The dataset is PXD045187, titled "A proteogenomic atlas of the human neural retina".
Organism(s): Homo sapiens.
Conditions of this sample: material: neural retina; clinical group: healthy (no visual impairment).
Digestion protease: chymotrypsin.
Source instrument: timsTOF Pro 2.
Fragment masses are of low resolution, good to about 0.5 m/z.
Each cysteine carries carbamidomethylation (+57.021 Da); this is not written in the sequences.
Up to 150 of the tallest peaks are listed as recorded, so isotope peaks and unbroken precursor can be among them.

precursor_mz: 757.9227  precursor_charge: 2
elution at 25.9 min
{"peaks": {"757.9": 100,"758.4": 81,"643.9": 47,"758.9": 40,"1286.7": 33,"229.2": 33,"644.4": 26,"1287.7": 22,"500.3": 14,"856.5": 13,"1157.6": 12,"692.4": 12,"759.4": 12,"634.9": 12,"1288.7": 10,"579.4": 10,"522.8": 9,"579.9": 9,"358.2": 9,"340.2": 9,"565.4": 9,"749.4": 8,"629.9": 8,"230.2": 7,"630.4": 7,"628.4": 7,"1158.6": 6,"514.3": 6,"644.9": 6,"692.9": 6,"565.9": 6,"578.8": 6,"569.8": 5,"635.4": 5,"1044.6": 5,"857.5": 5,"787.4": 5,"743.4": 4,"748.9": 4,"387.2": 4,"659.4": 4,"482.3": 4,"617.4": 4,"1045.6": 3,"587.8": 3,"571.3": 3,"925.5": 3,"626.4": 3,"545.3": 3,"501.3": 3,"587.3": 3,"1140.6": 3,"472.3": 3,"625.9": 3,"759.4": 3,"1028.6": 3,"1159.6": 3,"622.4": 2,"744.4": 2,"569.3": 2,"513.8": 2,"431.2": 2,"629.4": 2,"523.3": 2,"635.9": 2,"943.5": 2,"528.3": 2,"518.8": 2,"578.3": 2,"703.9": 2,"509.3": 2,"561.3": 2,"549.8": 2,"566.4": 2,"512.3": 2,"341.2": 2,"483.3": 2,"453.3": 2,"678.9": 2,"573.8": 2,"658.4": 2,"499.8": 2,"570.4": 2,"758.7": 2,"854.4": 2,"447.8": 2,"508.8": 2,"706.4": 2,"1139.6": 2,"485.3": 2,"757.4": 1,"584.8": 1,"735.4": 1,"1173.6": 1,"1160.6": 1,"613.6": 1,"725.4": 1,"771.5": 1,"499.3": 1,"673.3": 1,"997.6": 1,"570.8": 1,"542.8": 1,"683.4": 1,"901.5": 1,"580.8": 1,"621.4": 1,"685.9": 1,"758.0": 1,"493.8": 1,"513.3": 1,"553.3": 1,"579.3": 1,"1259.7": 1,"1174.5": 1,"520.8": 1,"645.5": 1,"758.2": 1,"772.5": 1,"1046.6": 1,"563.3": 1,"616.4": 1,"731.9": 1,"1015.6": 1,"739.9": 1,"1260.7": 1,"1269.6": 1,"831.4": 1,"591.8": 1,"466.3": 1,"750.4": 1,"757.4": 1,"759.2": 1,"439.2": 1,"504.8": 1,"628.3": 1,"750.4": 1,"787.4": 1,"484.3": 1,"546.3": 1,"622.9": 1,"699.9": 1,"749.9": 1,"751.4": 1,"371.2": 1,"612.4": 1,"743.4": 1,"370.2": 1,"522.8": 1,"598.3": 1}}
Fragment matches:
b12^2	643.9
b12	1286.7
y2	229.2
b12 M+1	1287.7
b5	500.3
b8	856.5
b11	1157.6
b13^2	692.4
b11^2	579.4
b10^2	522.8
y3	358.2
y3-H2O	340.2
b6	628.4
b11 M+1	1158.6
b10	1044.6
b8 M+1	857.5
b7	743.4
parent-H2O^2	748.9
b4	387.2
y6	659.4
b5-H2O	482.3
b10 M+1	1045.6
b9-H2O	925.5
b5 M+1	501.3
b11-NH3	1140.6
b6 M+1	629.4
b9	943.5
y4-H2O	453.3
b11-H2O	1139.6
b7-H2O	725.4
y9-H2O	997.6
y9	1015.6
b12-NH3	1269.6
b4-NH3	370.2
Match: SGNKIKDLSTIEPL, 0.70 or SGNKLKDISTLEPL, 0.25
Mass alone cannot separate the I and L versions.
Neutral mass: 1513.831 Da